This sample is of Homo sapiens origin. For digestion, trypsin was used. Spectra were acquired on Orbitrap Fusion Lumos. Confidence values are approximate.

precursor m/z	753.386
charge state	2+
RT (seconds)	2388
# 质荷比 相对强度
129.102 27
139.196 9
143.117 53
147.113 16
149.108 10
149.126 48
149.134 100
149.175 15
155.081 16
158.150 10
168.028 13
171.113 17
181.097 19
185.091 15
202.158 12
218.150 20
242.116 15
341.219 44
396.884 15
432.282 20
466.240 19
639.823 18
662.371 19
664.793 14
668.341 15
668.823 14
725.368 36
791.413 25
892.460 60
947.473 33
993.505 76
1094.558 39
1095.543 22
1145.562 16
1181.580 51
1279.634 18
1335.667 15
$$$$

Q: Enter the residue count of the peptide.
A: Its length is 15 residues.

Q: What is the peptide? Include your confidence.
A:
1. GIGPSTTTETETIAK	99%

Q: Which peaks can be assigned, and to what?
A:
* 147.113 = y1
* 218.150 = y2
* 432.282 = y4
* 662.371 = y6
* 791.413 = y7
* 892.460 = y8
* 993.505 = y9
* 1094.558 = y10
* 1181.580 = y11
* 639.823 = y12++
* 1335.667 = y13
* 668.341 = y13++
* 171.113 = b2
* 129.102 = y1-H2O
* 143.117 = a2
* 155.081 = int(GP)
* 185.091 = int(PS)